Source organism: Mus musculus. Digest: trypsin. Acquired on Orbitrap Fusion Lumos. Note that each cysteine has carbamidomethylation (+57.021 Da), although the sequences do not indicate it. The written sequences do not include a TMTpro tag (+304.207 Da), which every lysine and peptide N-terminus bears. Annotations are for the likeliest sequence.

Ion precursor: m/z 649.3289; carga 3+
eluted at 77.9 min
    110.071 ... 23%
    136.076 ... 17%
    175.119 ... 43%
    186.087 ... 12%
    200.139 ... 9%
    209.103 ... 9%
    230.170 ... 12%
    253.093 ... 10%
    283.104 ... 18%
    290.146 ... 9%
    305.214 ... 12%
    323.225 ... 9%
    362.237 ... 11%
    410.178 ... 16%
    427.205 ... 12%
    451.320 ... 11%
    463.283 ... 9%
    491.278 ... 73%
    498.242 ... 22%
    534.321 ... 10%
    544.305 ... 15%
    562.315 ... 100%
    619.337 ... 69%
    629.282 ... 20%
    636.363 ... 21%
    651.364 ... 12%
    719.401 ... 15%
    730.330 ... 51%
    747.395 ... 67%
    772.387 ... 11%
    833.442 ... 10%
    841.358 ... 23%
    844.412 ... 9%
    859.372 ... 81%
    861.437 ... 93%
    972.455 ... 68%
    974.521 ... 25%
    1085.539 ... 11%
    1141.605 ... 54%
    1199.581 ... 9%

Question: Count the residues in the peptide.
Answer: It contains 15 residues.

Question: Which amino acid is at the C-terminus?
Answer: Arginine (R)

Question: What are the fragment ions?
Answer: {"y1 +R": 175.119, "y2 +D": 290.146, "y3 +H": 427.205, "y4 +A": 498.242, "y5 +M": 629.282, "y6 +T": 730.330, "y7 +E": 859.372, "y8 +L": 972.455, "y9 +L": 1085.539, "y10 +N": 1199.581, "b1 +G": 362.237, "b2 +E": 491.278, "b3 +A": 562.315, "b4 +G": 619.337, "b5 +Q": 747.395, "b6 +N": 861.437, "b7 +L": 974.521, "y3-NH3": 410.178, "y7-H2O": 841.358, "b3-H2O": 544.305, "b6-NH3": 844.412, "a2": 463.283, "a3": 534.321, "a5": 719.401, "a6": 833.442, "int(GQ)": 186.087, "int(AH)": 209.103, "int(HD)": 253.093, "immonium H": 110.071, "tag ion": 305.214}

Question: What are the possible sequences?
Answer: GEAGQNLLETMAHDR, 99%

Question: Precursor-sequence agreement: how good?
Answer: Error 0.0 ppm vs. calculated m/z 649.3289.